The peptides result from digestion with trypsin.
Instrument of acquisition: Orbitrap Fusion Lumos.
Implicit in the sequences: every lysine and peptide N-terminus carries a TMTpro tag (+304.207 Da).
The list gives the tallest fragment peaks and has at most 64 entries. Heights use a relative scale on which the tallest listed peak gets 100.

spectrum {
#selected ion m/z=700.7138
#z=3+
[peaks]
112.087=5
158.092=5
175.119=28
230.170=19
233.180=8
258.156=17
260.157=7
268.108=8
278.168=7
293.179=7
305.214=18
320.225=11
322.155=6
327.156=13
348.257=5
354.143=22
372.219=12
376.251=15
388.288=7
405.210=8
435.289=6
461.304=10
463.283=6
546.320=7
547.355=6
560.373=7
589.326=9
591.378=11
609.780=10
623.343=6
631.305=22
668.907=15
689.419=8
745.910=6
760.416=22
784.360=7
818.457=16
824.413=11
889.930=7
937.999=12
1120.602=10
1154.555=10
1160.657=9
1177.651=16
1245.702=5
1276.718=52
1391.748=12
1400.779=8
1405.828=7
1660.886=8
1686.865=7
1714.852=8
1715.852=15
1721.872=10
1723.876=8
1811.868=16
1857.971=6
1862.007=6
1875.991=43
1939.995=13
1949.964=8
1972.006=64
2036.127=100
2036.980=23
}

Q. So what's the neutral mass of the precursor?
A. 2099.120 Da, the result of (m/z minus 1.00728) times 3.

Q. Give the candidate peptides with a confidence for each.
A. ASM[Oxidation]VDVGGKPETER
Confidence: 0.99
Other contenders: n/a

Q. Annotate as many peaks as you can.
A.
112.087  R-NH3 immonium
158.092  y1-NH3
175.119  y1
305.214  whole tag
348.257  a1
376.251  b1
405.210  y3
435.289  a2
463.283  b2
546.320  b3-CH4SO
547.355  internal GGK
589.326  y8(2+)
631.305  y5
745.910  y11(2+)
760.416  b5-CH4SO
824.413  b5
1177.651  y8
1276.718  y9
1391.748  y10
1405.828  b9-CH4SO
1660.886  y13-CH4SO
1862.007  b13-CH4SO

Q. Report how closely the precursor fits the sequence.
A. The mass error is +0.8 ppm, as the calculated m/z is 700.7132.

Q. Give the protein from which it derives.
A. Molybdenum cofactor biosynthesis protein 1 (Mocs1, Q5RKZ7), residues 491 to 504.

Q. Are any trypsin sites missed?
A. None.